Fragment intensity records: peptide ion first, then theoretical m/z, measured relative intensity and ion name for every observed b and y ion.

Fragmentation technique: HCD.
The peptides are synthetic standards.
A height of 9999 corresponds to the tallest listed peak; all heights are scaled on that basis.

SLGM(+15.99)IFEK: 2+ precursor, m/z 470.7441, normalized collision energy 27
147.113 400 y1
201.123 2400 b2
258.145 500 b3
276.155 400 y2
370.686 100 y6^2+
405.180 200 b4
423.224 800 y3
427.228 800 y7^2+
536.308 700 y4
683.343 400 y5
740.365 9999 y6
853.449 200 y7

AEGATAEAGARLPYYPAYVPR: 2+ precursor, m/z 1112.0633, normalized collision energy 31
175.119 1100 y1
272.172 2900 y2
329.146 400 b4
371.240 500 y3
501.230 400 b6
630.273 500 b7
679.839 500 b14^2+
697.883 400 y11^2+
702.393 1800 y6
761.370 400 b15^2+
761.912 500 y13^2+
797.430 7001 y14^2+
845.415 900 b17^2+
865.457 800 y7
897.470 500 y16^2+
926.947 700 b18^2+
947.994 600 y17^2+
985.470 1400 b11
1012.023 9999 y19^2+
1098.554 1500 b12
1125.573 5400 y9
1195.607 400 b13
1238.657 1999 y10
1358.670 800 b14
1521.733 2199 b15
1689.823 500 b17
1852.886 700 b18
1951.955 1300 b19

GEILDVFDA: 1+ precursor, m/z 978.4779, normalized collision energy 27
187.071 1300 b2
205.082 400 y2
300.155 8798 b3
352.150 1999 y3
413.239 2300 b4
451.219 800 y4
528.266 7201 b5
566.246 600 y5
627.335 9999 b6
679.330 900 y6
774.403 2800 b7
792.414 200 y7
889.430 800 b8

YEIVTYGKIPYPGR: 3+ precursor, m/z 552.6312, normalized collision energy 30
293.113 9999 b2
329.193 417 y3
406.197 2361 b3
444.259 417 y8^2+
505.266 695 b4
525.790 139 y9^2+
576.314 2778 y10^2+
589.309 1250 y5
625.848 2361 y11^2+
682.390 3750 y12^2+
702.393 139 y6
746.912 833 y13^2+
1151.621 555 y10

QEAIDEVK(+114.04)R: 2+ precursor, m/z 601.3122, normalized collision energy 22
175.119 1500 y1
258.108 3000 b2
329.146 2300 b3
380.701 200 y5^2+
417.257 1999 y2
437.243 1100 y6^2+
442.230 1000 b4
472.762 1200 y7^2+
516.325 1899 y3
537.283 300 y8^2+
557.257 400 b5
645.368 2900 y4
686.299 200 b6
760.395 9999 y5
785.368 200 b7
873.479 2600 y6
944.516 5000 y7
1027.505 300 b8
1073.559 300 y8

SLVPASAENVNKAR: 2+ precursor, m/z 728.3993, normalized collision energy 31
175.119 300 y1
201.123 2900 b2
246.156 100 y2
300.192 600 b3
488.294 300 y4
494.762 700 y9^2+
530.281 500 y10^2+
578.807 9999 y11^2+
587.362 100 y5
628.341 1300 y12^2+
701.405 400 y6
830.448 500 y7
901.485 500 y8
988.517 900 y9
1059.554 600 y10
1156.607 4899 y11
1255.675 200 y12

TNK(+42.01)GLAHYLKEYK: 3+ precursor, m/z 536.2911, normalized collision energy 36
147.113 4899 y1
216.098 2900 b2
310.176 9999 y2
382.706 200 b7^2+
386.203 1999 b3
422.234 100 y6^2+
439.219 2500 y3
443.225 400 b4
490.764 4299 y7^2+
526.282 2700 y8^2+
556.309 400 b5
567.314 3000 y4
582.824 1000 y9^2+
611.335 7201 y10^2+
627.346 900 b6
649.349 400 b11^2+
680.398 4199 y5
696.388 6201 y11^2+
753.409 1899 y12^2+
764.405 200 b7
843.461 5698 y6
927.468 200 b8
980.520 3300 y7
1040.552 200 b9
1051.557 2400 y8
1164.641 500 y9
1221.663 1100 y10

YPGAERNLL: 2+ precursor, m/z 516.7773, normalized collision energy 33
132.102 400 y1
245.186 100 y2
261.123 500 b2
318.145 200 b3
394.688 100 b7^2+
435.246 9999 y8^2+
451.230 100 b8^2+
515.330 400 y4
644.373 800 y5
715.410 1300 y6
772.431 7900 y7
788.369 100 b7
869.484 3000 y8

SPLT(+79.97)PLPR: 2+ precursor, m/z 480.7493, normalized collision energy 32
175.119 1100 y1
185.092 2900 b2
241.658 400 y4^2+
272.172 1999 y2
298.176 900 b3
385.256 500 y3
437.233 3100 y7^2+
479.190 300 b4
482.309 9999 y4
663.323 500 y5
776.407 900 y6

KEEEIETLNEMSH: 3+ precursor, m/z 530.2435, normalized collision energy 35
156.077 9999 y1
243.109 3401 y2
258.145 400 b2
374.149 1600 y3
387.187 600 b3
503.192 800 y4
516.230 1899 b4
617.235 3401 y5
629.314 2500 b5
730.319 800 y6
758.357 1600 b6
831.367 800 y7
859.404 1500 b7

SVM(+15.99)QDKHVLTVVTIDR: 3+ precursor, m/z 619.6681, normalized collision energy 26
175.119 1395 y1
187.108 3257 b2
403.230 698 y3
421.695 3022 b7^2+
471.229 6977 b8^2+
504.278 5117 y4
527.771 6279 b9^2+
578.295 3720 b10^2+
603.346 9535 y5
627.829 3022 b11^2+
677.363 930 b12^2+
702.414 5117 y6
762.431 1395 y13^2+
803.462 9999 y7
835.948 6044 y14^2+
842.383 1395 b7
916.546 6279 y8
941.451 1163 b8